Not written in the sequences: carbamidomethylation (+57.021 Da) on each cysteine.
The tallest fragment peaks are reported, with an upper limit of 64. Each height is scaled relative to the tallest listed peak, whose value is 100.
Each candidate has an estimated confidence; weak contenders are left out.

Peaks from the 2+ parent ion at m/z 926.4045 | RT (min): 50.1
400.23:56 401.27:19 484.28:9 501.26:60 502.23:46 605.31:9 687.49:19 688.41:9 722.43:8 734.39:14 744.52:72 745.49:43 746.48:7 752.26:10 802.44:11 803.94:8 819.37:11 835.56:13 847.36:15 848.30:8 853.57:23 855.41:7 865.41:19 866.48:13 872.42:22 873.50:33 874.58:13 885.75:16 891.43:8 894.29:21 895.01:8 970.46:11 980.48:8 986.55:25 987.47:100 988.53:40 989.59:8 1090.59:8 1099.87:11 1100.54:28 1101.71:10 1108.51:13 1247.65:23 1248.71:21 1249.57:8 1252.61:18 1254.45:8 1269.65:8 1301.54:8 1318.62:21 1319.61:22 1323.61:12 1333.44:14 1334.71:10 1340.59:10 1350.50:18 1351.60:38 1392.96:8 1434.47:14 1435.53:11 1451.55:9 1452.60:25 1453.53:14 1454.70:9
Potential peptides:
1) MDASEAM(ox)IN(deam)QGWTPQR, 90%
2) MDASEAM(ox)INQ(deam)GWTPQR, 5%
Too few site-determining ions to place the modification firmly.
Elemental formula: C76H118N22O28S2
Mass error: +0.9 ppm
Matched intensity: 62%
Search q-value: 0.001
Measured neutral mass: 1850.794 Da
Fragment ions (best match): 400.23 -> y3, 401.27 -> y3 13C, 484.28 -> y4-NH3, 501.26 -> y4, 605.31 -> b6, 687.49 -> y5, 688.41 -> y5 13C, 744.52 -> y6, 745.49 -> y6 13C, 752.26 -> b7, 847.36 -> b8-H2O, 848.30 -> b8-H2O 13C, 855.41 -> y7-NH3, 865.41 -> b8, 866.48 -> b8 13C, 872.42 -> y7, 970.46 -> y8-NH3, 980.48 -> b9, 987.47 -> y8, 988.53 -> y8 13C, 1100.54 -> y9, 1101.71 -> y9 13C, 1108.51 -> b10, 1247.65 -> y10, 1248.71 -> y10 13C, 1318.62 -> y11, 1333.44 -> b12-H2O, 1351.60 -> b12, 1452.60 -> b13, 1453.53 -> b13 13C

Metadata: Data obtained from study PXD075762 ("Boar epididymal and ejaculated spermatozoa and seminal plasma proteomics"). Organism of origin: Sus scrofa domesticus. Proteolysis was carried out with trypsin. Which instrument and fragmentation? LTQ Orbitrap Velos and CID. The fragment scans are low resolution (about ±0.5 m/z).